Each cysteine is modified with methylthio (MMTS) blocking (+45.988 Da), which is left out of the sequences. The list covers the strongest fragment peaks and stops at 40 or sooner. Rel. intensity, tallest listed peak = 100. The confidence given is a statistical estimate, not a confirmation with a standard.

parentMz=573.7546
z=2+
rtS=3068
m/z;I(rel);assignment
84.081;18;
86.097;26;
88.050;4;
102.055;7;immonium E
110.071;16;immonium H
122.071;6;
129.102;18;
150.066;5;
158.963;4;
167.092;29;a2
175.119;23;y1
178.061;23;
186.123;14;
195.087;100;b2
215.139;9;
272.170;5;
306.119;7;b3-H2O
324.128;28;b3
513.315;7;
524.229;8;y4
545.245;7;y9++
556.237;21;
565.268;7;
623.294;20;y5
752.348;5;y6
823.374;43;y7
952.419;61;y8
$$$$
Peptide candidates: {"GHEAEVTCVR": "99%"}
Calculated mass: 1145.4958 Da | Share of listed intensity explained: 68% | Backbone bonds with an ion: 7 of 9 | Observed mass: 1145.495 Da

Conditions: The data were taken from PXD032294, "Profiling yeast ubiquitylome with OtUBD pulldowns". The sample comes from Saccharomyces cerevisiae. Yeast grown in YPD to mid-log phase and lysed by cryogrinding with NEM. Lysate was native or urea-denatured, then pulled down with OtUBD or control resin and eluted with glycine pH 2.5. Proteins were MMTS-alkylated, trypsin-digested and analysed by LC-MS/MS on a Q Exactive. Recorded for this sample: material: whole cell lysate, affinity pulldown eluate; medium: YPD; time: mid-exponential phase. Enzyme used for proteolysis: trypsin. Analysis was carried out on Q Exactive.